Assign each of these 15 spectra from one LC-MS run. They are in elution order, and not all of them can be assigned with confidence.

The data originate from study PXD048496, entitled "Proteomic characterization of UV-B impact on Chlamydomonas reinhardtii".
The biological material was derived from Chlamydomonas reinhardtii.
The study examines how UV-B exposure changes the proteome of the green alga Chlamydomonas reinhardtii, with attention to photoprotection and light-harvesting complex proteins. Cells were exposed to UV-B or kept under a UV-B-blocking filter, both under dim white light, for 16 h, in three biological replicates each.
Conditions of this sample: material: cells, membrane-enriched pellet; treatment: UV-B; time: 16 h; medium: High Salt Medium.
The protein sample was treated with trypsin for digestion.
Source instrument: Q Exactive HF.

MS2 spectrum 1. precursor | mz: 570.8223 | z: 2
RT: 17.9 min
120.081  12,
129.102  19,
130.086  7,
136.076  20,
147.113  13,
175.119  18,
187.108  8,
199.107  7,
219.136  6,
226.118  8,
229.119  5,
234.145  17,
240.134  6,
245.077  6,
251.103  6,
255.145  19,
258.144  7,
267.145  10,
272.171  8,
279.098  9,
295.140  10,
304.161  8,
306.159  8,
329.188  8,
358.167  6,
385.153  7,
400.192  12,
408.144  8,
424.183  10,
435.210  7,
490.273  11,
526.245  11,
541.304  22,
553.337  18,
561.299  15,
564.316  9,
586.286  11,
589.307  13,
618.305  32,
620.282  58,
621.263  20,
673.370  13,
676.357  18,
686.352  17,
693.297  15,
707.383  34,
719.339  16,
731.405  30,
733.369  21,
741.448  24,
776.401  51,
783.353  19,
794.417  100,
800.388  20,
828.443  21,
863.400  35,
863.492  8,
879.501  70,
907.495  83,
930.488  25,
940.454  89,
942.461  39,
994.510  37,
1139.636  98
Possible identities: {"[+27.9949]-TNRPPLSLSK": 0.80, "other": 0.20}
Matched peaks: 129.102: y_1-H2O, 130.086: y_1-NH3, 147.113: y_1, 234.145: y_2, 400.192: b_3, 707.383: b_6, 741.448: y_7, 776.401: b_7-H2O, 794.417: b_7, 879.501: a_8, 907.495: b_8

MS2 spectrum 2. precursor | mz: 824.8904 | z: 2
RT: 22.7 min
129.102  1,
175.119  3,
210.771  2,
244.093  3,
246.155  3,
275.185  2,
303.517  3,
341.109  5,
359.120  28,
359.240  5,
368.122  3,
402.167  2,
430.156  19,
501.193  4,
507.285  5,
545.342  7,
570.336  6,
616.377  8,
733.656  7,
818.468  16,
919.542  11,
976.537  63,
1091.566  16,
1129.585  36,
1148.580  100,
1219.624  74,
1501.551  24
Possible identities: {"[+27.9949]-TNDAAGDGTTTASVLAR": 0.85, "other": 0.15}
PTMs: formylation on the N-terminus | Calculated mass: 1647.7700 Da | Cleavages seen: 12 of 16 | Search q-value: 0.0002 | Order not shown by the fragments: T1-N2, G8-T9, S13-V14
Matched peaks: 175.119: y_1, 244.093: b_2, 246.155: y_2, 341.109: b_3-H2O, 359.120: b_3, 359.240: y_3, 430.156: b_4, 501.193: b_5, 545.342: y_5, 616.377: y_6, 818.468: y_8, 976.537: y_10, 1091.566: y_11, 1148.580: y_12, 1219.624: y_13

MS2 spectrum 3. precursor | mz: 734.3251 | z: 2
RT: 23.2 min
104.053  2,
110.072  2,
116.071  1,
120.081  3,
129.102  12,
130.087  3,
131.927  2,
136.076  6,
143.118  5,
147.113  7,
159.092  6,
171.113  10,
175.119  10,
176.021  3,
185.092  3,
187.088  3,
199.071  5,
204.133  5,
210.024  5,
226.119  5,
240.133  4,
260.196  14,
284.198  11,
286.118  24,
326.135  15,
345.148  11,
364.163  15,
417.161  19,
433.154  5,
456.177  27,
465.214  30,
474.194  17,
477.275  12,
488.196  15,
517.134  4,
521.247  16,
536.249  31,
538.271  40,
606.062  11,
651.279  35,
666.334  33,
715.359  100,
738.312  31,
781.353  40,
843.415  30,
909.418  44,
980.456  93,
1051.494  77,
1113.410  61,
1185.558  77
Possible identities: {"[+27.9949]-AWMAAQDQPHER": 0.85, "other": 0.15}
PTMs: formylation on the N-terminus | Calculated mass: 1466.6361 Da | Cleavages seen: 8 of 11 | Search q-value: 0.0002 | Protein match: Photosystem II D2 protein (psbD, P06007) | Location: 327-338 | Order not shown by the fragments: A1-W2, P9-E11
Matched peaks: 104.053: M immonium, 110.072: H immonium, 159.092: W immonium, 175.119: y_1, 226.119: internal QP, 286.118: b_2, 364.163: internal PHE, 417.161: b_3, 488.196: b_4, 521.247: y_4-NH3, 538.271: y_4, 666.334: y_5, 781.353: y_6, 909.418: y_7, 980.456: y_8, 1051.494: y_9

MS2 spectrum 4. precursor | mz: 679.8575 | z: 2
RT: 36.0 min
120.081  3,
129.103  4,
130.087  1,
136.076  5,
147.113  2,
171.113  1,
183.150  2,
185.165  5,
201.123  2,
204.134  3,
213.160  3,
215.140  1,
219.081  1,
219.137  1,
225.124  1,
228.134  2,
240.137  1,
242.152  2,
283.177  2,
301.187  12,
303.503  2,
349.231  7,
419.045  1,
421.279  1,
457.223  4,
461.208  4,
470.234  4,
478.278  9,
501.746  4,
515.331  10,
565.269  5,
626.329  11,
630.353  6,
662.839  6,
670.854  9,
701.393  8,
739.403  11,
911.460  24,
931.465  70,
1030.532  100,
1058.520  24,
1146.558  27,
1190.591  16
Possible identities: {"[+27.9949]-RGDIVGVEGFPGK": 0.60, "other": 0.40}
Matched peaks: 120.081: F immonium, 129.103: y_1-H2O, 130.087: y_1-NH3, 147.113: y_1, 204.134: y_2, 283.177: y_3-H2O, 301.187: y_3, 470.234: b_4, 626.329: b_6, 670.854: p-H2O++, 911.460: b_9, 1030.532: a_10, 1058.520: b_10

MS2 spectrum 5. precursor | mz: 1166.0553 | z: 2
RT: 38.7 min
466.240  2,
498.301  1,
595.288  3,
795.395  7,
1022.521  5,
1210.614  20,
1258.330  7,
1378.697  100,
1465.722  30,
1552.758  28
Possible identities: {"LFGDASDASSPASTGAVTVEYQR as its M+2 isotope": 0.90}
PTMs: none | Calculated mass: 2328.0870 Da | Cleavages seen: 8 of 22 | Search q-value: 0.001 | Protein match: Uncharacterized protein (CHLRE_06g251150v5, A8HYP8) | Location: 48-70 | Order not shown by the fragments: L1-A8, P11-A12, S13-T14, G15-V17, T18-V19, Y21-R23
Matched peaks: 466.240: y_3, 595.288: y_4, 795.395: y_6, 1022.521: y_9, 1210.614: y_11, 1378.697: y_13, 1465.722: y_14, 1552.758: y_15

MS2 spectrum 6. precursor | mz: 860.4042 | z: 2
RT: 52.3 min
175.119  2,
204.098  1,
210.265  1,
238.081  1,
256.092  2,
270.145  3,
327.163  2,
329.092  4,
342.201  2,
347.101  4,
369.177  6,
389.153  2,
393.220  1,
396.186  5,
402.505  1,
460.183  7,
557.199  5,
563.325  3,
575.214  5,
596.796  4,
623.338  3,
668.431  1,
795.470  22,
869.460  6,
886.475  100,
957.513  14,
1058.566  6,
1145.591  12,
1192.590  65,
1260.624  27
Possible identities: {"[+27.9949]-ASC[+57.0215]IDSTAPPEAVFAR": 0.85, "other": 0.15}
PTMs: formylation on the N-terminus and carbamidomethylation on C3 | Calculated mass: 1718.7934 Da | Cleavages seen: 9 of 15 | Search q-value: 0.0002 | Protein match: rRNA 2'-O-methyltransferase fibrillarin (CHLRE_02g077300v5, A8IA86) | Location: 260-275 | Order not shown by the fragments: A1-C3, P9-E11, A12-V13, F14-A15
Matched peaks: 175.119: y_1, 270.145: internal TAP, 329.092: b_3-H2O, 347.101: b_3, 393.220: y_3, 460.183: b_4, 557.199: b_5-H2O, 563.325: y_5, 575.214: b_5, 869.460: y_8-NH3, 886.475: y_8, 957.513: y_9, 1058.566: y_10, 1145.591: y_11, 1260.624: y_12

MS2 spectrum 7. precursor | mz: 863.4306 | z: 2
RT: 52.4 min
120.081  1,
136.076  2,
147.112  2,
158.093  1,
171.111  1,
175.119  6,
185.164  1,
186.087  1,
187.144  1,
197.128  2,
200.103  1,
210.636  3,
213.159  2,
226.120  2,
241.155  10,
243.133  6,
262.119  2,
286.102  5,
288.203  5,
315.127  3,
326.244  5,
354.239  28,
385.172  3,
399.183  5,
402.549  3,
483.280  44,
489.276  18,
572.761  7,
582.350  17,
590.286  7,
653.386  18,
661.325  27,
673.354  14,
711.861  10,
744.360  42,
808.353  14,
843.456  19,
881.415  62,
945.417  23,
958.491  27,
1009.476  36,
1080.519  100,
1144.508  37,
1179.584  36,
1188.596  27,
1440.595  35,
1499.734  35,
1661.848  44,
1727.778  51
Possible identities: {"[+27.9949]-LVLEVAQHM[+15.9949]GDNTVR": 0.90}
PTMs: formylation on the N-terminus and oxidation on M9 | Calculated mass: 1724.8516 Da | Cleavages seen: 10 of 14 | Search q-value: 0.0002 | Protein match: ATP synthase subunit beta, mitochondrial (ATP2, P38482) | Location: 72-86 | Order not shown by the fragments: L1-V2, G10-D11, N12-V14
Matched peaks: 158.093: y_1-NH3, 175.119: y_1, 213.159: a_2, 241.155: b_2, 326.244: a_3, 354.239: b_3, 483.280: b_4, 489.276: y_4, 572.761: y_10++, 582.350: b_5, 653.386: b_6, 661.325: y_6, 744.360: y_7-CH4SO, 808.353: y_7, 881.415: y_8-CH4SO, 945.417: y_8, 1009.476: y_9-CH4SO, 1080.519: y_10-CH4SO, 1144.508: y_10, 1179.584: y_11-CH4SO

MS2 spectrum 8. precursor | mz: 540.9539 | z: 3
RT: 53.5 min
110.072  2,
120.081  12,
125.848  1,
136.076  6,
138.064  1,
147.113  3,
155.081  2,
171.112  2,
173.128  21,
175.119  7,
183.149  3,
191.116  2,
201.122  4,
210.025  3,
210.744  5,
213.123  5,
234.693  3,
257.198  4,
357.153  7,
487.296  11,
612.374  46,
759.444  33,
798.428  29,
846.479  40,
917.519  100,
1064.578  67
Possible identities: {"SLNNQFASFID[-18.0106]KVR": 0.75, "other": 0.25}
Matched peaks: 120.081: F immonium, 173.128: a_2, 175.119: y_1, 201.122: b_2, 612.374: y_5, 759.444: y_6, 846.479: y_7, 917.519: y_8, 1064.578: y_9

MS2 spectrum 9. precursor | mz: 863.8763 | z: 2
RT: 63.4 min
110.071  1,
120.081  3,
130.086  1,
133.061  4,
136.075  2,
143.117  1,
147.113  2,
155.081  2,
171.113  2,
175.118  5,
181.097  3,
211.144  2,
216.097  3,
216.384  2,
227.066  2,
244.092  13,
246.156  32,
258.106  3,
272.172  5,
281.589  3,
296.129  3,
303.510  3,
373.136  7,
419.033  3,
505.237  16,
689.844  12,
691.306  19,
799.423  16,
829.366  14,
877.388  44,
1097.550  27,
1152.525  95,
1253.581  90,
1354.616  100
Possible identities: {"DQETTGFAWWSGN[+0.9840]AR": 0.98}
PTMs: deamidation on N13 | Calculated mass: 1725.7383 Da | Cleavages seen: 9 of 14 | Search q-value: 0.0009 | Protein match: Photosystem II CP43 reaction center protein (psbC, P10898) | Location: 15-29 | Order not shown by the fragments: D1-Q2, G6-A8, S11-N13
Matched peaks: 120.081: F immonium, 175.118: y_1, 216.097: a_2, 227.066: b_2-NH3, 244.092: b_2, 246.156: y_2, 258.106: internal QE, 373.136: b_3, 505.237: y_5, 691.306: y_6, 877.388: y_7, 1152.525: y_10, 1253.581: y_11, 1354.616: y_12

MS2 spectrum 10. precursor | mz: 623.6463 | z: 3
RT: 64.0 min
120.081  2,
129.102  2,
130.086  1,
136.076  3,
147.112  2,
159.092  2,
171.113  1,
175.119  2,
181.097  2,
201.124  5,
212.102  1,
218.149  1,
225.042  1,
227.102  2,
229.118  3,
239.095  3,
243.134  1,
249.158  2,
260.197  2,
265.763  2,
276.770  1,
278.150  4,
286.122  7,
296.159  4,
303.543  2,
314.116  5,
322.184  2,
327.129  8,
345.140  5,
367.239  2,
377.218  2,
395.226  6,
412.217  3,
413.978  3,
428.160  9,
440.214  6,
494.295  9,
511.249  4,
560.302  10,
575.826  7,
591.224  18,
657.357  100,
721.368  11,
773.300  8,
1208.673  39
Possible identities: {"C[+39.9949]GINYQPPTVVPGGDLAK": 0.40, "other": 0.60}
Matched peaks: 129.102: y_1-H2O, 130.086: y_1-NH3, 136.076: Y immonium, 147.112: y_1, 171.113: internal GI, 201.124: y_2-NH3, 212.102: internal PGG, 218.149: y_2, 229.118: internal DL, 278.150: internal PPT-H2O, 286.122: a_3, 296.159: internal PPT, 314.116: b_3, 327.129: internal PGGD, 395.226: internal PPTV, 428.160: b_4, 440.214: internal PGGDL, 494.295: internal PPTVV, 511.249: internal PGGDLA, 560.302: y_6, 575.826: y_12++, 591.224: b_5, 657.357: y_7

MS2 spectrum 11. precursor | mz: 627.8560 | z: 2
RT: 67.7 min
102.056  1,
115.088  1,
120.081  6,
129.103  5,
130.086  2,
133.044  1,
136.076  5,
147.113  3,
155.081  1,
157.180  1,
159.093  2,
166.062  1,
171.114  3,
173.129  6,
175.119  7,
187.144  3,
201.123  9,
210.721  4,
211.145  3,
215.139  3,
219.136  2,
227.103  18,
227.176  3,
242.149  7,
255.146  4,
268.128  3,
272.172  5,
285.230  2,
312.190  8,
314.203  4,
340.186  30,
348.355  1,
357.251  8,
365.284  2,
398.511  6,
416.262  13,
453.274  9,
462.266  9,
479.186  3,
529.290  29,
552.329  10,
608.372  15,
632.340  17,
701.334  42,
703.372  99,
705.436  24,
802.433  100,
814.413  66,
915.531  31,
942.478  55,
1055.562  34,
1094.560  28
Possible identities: {"[+27.9949]-TPILVATDVAAR": 0.85, "other": 0.15}
PTMs: formylation on the N-terminus | Calculated mass: 1253.6980 Da | Cleavages seen: 7 of 11 | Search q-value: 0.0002 | Protein match: RNA helicase (CHLRE_01g021600v5, A0A2K3E652) | Location: 423-434 | Order not shown by the fragments: T1-P2, T7-D8, V9-A11
Matched peaks: 102.056: a_1, 171.114: internal VA, 175.119: y_1, 211.145: internal PI, 227.103: b_2, 227.176: internal IL, 242.149: internal VAA, 312.190: a_3, 340.186: b_3, 416.262: y_4, 453.274: b_4, 552.329: b_5, 632.340: y_6, 703.372: y_7, 802.433: y_8, 915.531: y_9

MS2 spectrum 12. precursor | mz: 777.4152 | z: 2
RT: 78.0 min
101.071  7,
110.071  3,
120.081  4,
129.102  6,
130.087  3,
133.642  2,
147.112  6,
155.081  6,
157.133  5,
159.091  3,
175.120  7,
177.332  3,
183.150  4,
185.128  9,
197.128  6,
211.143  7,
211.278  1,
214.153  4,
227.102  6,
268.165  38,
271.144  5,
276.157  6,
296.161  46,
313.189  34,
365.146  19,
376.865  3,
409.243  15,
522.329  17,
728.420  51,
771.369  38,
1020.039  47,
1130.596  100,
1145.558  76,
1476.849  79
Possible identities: {"[+27.9949]-GPILLEDYHLVEK": 0.25, "other": 0.75}
Matched peaks: 110.071: H immonium, 129.102: y_1-H2O, 130.087: y_1-NH3, 147.112: y_1, 155.081: a_2, 268.165: a_3, 276.157: y_2, 296.161: b_3, 409.243: b_4, 522.329: b_5

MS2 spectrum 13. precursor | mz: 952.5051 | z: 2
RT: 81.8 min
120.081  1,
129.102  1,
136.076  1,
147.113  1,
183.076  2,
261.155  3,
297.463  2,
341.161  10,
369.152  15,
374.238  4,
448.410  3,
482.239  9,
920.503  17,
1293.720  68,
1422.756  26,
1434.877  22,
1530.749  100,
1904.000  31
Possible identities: {"[+27.9949]-GPWLEPLRGPNGLDLNK": 0.40, "other": 0.60}
Matched peaks: 129.102: y_1-H2O, 147.113: y_1, 183.076: b_2, 261.155: y_2, 341.161: a_3, 369.152: b_3, 374.238: y_3, 482.239: b_4, 1293.720: y_12, 1422.756: y_13, 1530.749: b_14, 1904.000: p

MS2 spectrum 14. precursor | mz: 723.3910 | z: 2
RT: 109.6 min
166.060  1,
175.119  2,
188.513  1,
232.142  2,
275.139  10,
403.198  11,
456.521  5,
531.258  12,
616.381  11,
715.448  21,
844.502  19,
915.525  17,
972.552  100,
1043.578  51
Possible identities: {"[+27.9949]-FVQAGAEVSALLGR": 0.85, "other": 0.15}
PTMs: formylation on the N-terminus | Calculated mass: 1444.7674 Da | Cleavages seen: 9 of 13 | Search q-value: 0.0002 | Order not shown by the fragments: F1-V2, S9-L12
Matched peaks: 175.119: y_1, 232.142: y_2, 275.139: b_2, 403.198: b_3, 531.258: b_5, 616.381: y_6, 715.448: y_7, 844.502: y_8, 915.525: y_9, 972.552: y_10, 1043.578: y_11

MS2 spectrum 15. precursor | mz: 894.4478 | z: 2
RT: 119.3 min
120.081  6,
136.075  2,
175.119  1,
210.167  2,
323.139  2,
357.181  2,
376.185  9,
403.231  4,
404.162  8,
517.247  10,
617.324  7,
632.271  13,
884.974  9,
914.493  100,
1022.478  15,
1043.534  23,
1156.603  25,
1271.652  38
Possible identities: {"C[+39.9949]IFLDLEPTVVDEVR": 0.70, "other": 0.30}
Matched peaks: 120.081: F immonium, 175.119: y_1, 376.185: internal FLD, 403.231: y_3, 404.162: b_3, 517.247: b_4, 617.324: y_5, 632.271: b_5, 914.493: y_8, 1043.534: y_9, 1156.603: y_10, 1271.652: y_11